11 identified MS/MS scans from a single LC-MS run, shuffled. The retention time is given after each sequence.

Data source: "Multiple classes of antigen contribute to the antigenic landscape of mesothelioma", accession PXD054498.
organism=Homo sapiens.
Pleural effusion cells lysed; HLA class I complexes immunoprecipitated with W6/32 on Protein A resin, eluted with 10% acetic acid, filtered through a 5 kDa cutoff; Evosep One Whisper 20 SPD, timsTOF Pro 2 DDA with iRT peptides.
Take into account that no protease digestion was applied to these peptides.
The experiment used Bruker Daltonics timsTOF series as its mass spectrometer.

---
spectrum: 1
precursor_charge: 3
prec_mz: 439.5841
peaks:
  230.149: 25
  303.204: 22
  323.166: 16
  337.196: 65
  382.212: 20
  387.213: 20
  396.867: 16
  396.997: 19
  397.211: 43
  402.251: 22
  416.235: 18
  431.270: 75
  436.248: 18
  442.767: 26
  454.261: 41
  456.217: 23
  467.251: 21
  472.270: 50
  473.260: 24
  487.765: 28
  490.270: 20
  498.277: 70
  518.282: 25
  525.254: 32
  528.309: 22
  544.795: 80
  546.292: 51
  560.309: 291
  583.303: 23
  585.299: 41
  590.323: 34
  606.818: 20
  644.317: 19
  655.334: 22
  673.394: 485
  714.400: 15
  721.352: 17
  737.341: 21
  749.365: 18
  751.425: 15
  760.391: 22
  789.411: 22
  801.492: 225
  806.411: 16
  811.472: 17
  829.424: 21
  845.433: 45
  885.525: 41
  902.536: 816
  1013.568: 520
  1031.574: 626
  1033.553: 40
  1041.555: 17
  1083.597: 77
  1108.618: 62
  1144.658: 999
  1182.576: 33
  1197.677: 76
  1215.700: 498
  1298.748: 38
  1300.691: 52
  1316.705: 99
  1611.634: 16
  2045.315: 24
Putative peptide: TAIETKLEQKR, probability 99%
Fragment assignments: 1144.658 (y9) | 902.536 (y7) | 1031.574 (y8) | 1013.568 (y8-H2O) | 1215.700 (y10) | 673.394 (y5) | 560.309 (y4) | 801.492 (y6) | 1197.677 (y10-H2O) | 431.270 (y3) | 337.196 (y5++) | 472.270 (internal-IETK) | 397.211 (b4-H2O) | 442.767 (y7-H2O++) | 230.149 (internal-TK)
Retention time: 9.2 min

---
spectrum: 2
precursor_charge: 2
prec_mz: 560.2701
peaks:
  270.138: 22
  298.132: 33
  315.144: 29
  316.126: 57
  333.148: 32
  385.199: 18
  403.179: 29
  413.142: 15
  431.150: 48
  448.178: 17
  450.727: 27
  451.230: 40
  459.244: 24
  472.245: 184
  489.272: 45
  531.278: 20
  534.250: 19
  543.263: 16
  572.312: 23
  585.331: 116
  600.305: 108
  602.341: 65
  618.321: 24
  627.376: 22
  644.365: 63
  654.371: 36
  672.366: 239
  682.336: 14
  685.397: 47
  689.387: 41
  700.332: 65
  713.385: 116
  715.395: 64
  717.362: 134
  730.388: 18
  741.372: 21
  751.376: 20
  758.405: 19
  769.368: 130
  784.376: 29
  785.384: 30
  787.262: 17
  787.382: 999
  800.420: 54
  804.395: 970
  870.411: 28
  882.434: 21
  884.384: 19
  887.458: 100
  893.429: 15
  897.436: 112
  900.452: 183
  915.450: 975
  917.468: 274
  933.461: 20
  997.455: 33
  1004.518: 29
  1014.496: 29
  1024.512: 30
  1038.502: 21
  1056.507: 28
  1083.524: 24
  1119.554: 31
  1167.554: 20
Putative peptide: DSISRLDQW, probability 99%
Fragment assignments: 787.382 (b7) | 915.450 (b8) | 804.395 (y6) | 917.468 (y7) | 672.366 (b6) | 472.245 (internal-SRLD) | 900.452 (y7-NH3) | 717.362 (y5) | 769.368 (b7-H2O) | 897.436 (b8-H2O) | 887.458 (a8) | 700.332 (y5-NH3) | 644.365 (a6) | 316.126 (y2-NH3) | 431.150 (y3-NH3) | 654.371 (b6-H2O) | 298.132 (b3-H2O) | 333.148 (y2) | 1004.518 (y8) | 403.179 (b4) | 315.144 (y2-H2O) | 450.727 (y7-NH3++) | 459.244 (y7++) | 385.199 (b7-H2O++) | 448.178 (y3) | 543.263 (y4-H2O)
Retention time: 30.4 min

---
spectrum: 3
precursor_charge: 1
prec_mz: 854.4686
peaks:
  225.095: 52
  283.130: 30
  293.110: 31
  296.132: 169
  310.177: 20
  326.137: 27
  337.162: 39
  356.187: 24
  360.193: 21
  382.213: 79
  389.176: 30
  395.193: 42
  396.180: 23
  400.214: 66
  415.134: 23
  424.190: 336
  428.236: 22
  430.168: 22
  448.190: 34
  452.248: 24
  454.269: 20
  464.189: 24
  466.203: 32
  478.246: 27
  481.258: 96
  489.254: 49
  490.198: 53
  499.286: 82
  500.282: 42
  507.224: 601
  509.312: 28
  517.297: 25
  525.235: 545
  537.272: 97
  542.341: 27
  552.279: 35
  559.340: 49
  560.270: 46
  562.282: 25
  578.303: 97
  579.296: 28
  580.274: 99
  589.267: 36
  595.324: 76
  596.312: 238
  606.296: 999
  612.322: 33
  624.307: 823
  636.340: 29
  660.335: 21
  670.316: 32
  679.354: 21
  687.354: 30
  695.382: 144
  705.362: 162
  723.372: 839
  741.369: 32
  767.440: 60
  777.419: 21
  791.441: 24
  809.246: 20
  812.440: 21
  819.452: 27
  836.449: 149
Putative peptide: SHAQTVVL, probability 99%
Fragment assignments: 606.296 (b6-H2O) | 723.372 (b7) | 624.307 (b6) | 507.224 (b5-H2O) | 525.235 (b5) | 424.190 (b4) | 596.312 (a6) | 296.132 (b3) | 705.362 (b7-H2O) | 836.449 (prec-H2O) | 695.382 (a7) | 400.214 (internal-AQTV) | 767.440 (y7) | 225.095 (b2) | 559.340 (y5) | 337.162 (internal-HAQ)
Retention time: 17.8 min

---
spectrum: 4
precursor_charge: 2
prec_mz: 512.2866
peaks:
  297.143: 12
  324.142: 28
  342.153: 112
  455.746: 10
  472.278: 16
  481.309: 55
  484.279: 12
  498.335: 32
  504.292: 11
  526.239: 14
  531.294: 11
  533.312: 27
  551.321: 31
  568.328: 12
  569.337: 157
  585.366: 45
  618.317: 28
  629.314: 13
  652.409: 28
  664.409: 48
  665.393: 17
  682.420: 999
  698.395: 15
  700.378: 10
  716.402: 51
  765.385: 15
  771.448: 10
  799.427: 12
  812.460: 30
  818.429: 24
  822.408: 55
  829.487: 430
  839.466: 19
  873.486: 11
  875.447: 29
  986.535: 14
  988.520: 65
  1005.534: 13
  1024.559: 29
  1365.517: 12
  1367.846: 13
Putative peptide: GHFPSPIRL, probability 99%
Fragment assignments: 682.420 (y6) | 829.487 (y7) | 342.153 (b3) | 481.309 (y4-NH3) | 664.409 (y6-H2O) | 585.366 (y5) | 498.335 (y4) | 551.321 (internal-PSPIR) | 812.460 (y7-NH3) | 875.447 (b8-NH3) | 324.142 (b3-H2O) | 665.393 (y6-NH3) | 526.239 (b5)
Retention time: 31.5 min

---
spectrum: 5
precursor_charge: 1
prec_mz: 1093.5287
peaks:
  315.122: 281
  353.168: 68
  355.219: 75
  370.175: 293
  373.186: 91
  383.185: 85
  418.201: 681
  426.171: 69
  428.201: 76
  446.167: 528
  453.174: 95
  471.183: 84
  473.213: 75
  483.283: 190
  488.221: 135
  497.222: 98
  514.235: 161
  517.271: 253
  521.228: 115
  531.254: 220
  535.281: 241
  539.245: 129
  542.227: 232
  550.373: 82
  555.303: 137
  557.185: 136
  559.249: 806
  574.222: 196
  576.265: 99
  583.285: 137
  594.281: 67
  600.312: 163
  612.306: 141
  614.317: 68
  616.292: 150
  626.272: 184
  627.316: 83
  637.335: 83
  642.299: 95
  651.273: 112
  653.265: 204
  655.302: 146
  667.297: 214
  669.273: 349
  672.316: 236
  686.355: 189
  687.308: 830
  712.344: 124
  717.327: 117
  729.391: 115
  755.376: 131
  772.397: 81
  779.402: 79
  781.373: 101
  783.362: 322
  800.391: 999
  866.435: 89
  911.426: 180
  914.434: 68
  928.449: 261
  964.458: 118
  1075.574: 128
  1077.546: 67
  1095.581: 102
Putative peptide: AENMIQLQF, probability 99%
Fragment assignments: 800.391 (b7) | 687.308 (b6) | 559.249 (b5) | 446.167 (b4) | 783.362 (b7-NH3) | 928.449 (b8) | 517.271 (y4-H2O) | 535.281 (y4) | 542.227 (b5-NH3) | 531.254 (a5) | 483.283 (internal-IQLQ) | 911.426 (b8-NH3) | 373.186 (internal-MIQ) | 772.397 (a7) | 779.402 (y6)
Retention time: 49.4 min

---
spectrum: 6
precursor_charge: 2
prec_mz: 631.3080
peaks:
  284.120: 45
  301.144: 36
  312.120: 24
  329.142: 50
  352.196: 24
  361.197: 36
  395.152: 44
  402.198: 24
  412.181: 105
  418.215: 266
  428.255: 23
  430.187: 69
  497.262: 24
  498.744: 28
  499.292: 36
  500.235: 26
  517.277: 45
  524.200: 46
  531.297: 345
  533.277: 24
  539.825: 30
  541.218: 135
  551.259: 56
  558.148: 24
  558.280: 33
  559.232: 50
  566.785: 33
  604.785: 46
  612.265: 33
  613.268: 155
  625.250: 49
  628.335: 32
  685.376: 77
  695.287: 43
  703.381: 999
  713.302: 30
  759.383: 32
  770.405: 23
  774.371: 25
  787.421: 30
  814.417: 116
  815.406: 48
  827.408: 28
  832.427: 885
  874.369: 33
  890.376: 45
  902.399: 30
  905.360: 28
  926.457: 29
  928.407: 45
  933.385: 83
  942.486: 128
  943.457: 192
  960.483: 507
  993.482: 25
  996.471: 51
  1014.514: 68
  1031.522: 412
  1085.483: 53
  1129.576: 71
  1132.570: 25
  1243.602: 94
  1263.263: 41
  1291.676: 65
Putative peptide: ETAQEATLGRW, probability 99%
Fragment assignments: 703.381 (y6) | 832.427 (y7) | 960.483 (y8) | 1031.522 (y9) | 531.297 (y4) | 418.215 (y3) | 943.457 (y8-NH3) | 541.218 (b5-H2O) | 942.486 (y8-H2O) | 814.417 (y7-H2O) | 412.181 (b4-H2O) | 685.376 (y6-H2O) | 430.187 (b4) | 1014.514 (y9-NH3) | 559.232 (b5) | 329.142 (internal-AQE) | 815.406 (y7-NH3) | 284.120 (b3-H2O) | 301.144 (internal-TAQ) | 361.197 (y2) | 558.280 (y10-NH3++) | 612.265 (b6-H2O) | 566.785 (y10++) | 713.302 (b7-H2O) | 1132.570 (y10) | 352.196 (y6++) | 402.198 (a4) | 428.255 (internal-TLGR)
Retention time: 25.1 min

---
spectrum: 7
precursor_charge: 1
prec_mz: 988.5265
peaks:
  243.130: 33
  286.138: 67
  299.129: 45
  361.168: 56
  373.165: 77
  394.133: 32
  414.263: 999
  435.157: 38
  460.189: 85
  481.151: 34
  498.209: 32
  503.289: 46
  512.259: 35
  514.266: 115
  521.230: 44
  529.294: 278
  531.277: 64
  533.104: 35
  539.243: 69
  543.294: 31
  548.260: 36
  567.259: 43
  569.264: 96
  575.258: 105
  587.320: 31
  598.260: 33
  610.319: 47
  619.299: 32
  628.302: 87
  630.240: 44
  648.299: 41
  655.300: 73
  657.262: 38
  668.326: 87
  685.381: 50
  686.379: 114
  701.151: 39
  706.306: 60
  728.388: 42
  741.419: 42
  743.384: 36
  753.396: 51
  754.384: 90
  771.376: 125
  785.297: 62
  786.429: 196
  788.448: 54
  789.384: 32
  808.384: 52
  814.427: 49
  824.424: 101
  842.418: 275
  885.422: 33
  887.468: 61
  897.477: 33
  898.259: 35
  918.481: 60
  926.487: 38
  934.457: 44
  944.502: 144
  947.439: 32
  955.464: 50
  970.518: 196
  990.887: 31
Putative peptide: TTTGVDPVAK, probability 99%
Fragment assignments: 414.263 (y4) | 529.294 (y5) | 842.418 (b9) | 786.429 (y8) | 970.518 (prec-H2O) | 771.376 (b8) | 575.258 (b6) | 373.165 (internal-TGVD) | 887.468 (y9) | 361.168 (b4) | 685.381 (y7) | 814.427 (a9) | 743.384 (a8) | 512.259 (y5-NH3)
Retention time: 8.9 min

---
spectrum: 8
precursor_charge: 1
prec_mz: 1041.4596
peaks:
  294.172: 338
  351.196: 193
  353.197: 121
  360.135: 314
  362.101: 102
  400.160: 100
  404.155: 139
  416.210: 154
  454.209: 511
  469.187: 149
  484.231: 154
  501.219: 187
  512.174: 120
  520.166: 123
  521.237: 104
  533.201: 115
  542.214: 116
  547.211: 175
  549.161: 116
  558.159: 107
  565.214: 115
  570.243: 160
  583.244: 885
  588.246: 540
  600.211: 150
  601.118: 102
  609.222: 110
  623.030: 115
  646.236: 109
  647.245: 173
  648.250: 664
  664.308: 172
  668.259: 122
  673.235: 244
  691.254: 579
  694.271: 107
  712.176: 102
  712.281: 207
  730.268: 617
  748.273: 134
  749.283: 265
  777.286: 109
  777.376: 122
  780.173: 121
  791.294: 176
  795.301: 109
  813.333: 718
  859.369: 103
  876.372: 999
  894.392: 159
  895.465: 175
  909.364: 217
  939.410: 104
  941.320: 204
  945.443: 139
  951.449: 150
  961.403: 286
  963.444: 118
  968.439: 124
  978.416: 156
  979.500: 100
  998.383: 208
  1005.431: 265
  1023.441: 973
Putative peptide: EVTEECGKF, probability 90%
Fragment assignments: 876.372 (b8) | 1023.441 (prec-H2O) | 583.244 (y5) | 813.333 (y7) | 730.268 (b7-H2O) | 691.254 (b6) | 588.246 (b5) | 454.209 (y4) | 294.172 (y2) | 360.135 (internal-TEE) | 673.235 (b6-H2O) | 712.281 (y6) | 351.196 (y3) | 570.243 (b5-H2O) | 894.392 (y8-H2O) | 748.273 (b7) | 795.301 (y7-H2O) | 694.271 (y6-H2O) | 362.101 (internal-EEC)
Retention time: 15.7 min

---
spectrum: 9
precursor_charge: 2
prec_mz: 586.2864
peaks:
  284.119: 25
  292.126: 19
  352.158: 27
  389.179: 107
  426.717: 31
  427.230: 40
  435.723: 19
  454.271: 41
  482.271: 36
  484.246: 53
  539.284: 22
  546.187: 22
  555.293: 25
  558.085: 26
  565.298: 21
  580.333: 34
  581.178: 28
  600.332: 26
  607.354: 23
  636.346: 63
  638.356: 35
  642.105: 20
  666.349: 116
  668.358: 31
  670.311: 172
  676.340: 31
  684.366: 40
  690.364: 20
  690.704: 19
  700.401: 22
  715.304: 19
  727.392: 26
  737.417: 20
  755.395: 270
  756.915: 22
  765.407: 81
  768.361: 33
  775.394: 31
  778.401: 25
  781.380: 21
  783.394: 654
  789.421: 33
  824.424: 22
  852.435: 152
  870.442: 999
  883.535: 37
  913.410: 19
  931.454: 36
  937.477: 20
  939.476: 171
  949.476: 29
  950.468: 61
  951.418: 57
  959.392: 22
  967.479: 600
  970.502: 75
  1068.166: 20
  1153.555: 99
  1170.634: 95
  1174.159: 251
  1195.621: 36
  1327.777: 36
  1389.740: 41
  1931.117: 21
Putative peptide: DSVPRDLPSW, probability 99%
Fragment assignments: 870.442 (y7) | 783.394 (b7) | 967.479 (b9) | 755.395 (a7) | 670.311 (b6) | 939.476 (a9) | 852.435 (y7-H2O) | 666.349 (internal-PRDLPS) | 389.179 (y3) | 484.246 (b9++) | 482.271 (internal-PRDL) | 426.717 (y7-H2O++) | 949.476 (b9-H2O) | 284.119 (b3-H2O) | 435.723 (y7++) | 292.126 (y2)
Retention time: 33.6 min

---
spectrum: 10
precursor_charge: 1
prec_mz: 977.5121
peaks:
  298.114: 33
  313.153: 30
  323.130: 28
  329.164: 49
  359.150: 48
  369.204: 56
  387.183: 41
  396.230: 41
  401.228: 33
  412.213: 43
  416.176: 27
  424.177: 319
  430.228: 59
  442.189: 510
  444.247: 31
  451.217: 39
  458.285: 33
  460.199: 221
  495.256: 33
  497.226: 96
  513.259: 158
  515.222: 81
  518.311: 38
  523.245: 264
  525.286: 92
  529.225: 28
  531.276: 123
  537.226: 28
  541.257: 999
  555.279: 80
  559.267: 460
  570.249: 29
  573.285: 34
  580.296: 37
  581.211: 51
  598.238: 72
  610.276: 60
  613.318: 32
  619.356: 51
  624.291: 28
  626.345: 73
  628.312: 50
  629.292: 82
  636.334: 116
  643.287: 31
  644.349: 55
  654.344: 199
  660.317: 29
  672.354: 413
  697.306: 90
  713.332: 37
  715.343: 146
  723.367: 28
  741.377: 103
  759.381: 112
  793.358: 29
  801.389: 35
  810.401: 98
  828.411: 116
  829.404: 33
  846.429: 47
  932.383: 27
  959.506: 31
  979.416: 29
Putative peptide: ETQTVISSI, probability 99%
Fragment assignments: 541.257 (b5-H2O) | 442.189 (b4-H2O) | 559.267 (b5) | 672.354 (b6) | 460.199 (b4) | 654.344 (b6-H2O) | 531.276 (a5) | 828.411 (b8-H2O) | 759.381 (b7) | 741.377 (b7-H2O) | 430.228 (internal-TQTV) | 644.349 (a6) | 619.356 (y6) | 359.150 (b3) | 846.429 (b8) | 518.311 (y5) | 829.404 (b8-NH3) | 401.228 (y4-H2O) | 959.506 (prec-H2O)
Retention time: 29.5 min

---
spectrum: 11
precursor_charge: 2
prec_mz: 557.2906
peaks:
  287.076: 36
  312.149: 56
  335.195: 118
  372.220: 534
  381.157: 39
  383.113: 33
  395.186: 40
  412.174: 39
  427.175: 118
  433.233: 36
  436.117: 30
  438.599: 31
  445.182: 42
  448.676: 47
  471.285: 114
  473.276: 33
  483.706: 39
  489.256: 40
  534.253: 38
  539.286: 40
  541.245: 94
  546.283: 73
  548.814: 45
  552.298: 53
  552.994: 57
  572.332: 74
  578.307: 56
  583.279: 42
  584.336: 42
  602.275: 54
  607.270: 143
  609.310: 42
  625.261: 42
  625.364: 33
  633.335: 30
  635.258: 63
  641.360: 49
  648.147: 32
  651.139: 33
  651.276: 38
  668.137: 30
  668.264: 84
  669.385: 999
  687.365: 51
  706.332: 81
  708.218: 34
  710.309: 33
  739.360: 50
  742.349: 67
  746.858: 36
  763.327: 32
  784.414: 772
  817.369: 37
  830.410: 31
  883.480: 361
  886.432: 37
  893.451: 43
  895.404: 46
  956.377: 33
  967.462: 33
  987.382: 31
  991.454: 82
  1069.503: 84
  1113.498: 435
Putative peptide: ETVDPTVPQK, probability 99%
Fragment assignments: 669.385 (y6) | 784.414 (y7) | 372.220 (y3) | 883.480 (y8) | 335.195 (y6++) | 427.175 (b4-H2O) | 471.285 (y4) | 572.332 (y5) | 742.349 (b7) | 312.149 (b3-H2O) | 445.182 (b4) | 433.233 (y8-H2O++) | 967.462 (b9)
Retention time: 10.7 min